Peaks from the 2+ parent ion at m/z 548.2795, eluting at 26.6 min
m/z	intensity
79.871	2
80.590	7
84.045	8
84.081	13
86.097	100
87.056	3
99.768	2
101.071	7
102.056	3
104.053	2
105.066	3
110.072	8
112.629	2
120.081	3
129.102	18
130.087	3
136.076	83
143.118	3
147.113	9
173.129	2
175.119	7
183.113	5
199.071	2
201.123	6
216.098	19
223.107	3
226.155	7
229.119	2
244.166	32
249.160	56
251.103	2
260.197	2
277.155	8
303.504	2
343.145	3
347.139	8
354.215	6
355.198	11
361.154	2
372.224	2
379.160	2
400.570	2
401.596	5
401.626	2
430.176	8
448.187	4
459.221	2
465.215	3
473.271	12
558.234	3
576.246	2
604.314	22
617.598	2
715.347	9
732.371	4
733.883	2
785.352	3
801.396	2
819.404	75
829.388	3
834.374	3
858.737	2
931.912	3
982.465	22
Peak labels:
- 84.045: Q-NH3 immonium
- 84.081: K-NH3 immonium
- 86.097: L/I immonium
- 101.071: Q immonium
- 104.053: M immonium
- 129.102: y1-H2O
- 130.087: y1-NH3
- 136.076: Y immonium
- 147.113: y1
- 216.098: internal SQ
- 223.107: internal YS-CO
- 226.155: y2-H2O
- 244.166: y2
- 249.160: a2
- 251.103: internal YS
- 277.155: b2
- 343.145: internal QMT-H2O
- 347.139: internal SQM
- 354.215: y3-H2O
- 355.198: y3-NH3
- 361.154: internal QMT
- 372.224: y3
- 379.160: internal YSQ
- 448.187: internal SQMT
- 473.271: y4
- 604.314: y5
- 715.347: y6-NH3
- 732.371: y6
- 801.396: y7-H2O
- 819.404: y7
- 834.374: b7-H2O
- 982.465: y8
Best match: IYSQMTQPK
Match confidence: 0.99
Error: +1.3 ppm | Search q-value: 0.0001 | Species: Schistosoma mansoni | Observed mass: 1094.544 Da | Order not shown by the fragments: none

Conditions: This sample is of Schistosoma mansoni origin. Experimental condition: material: esophageal fragment; time: adult, 45 days after mouse infection. Digested with trypsin.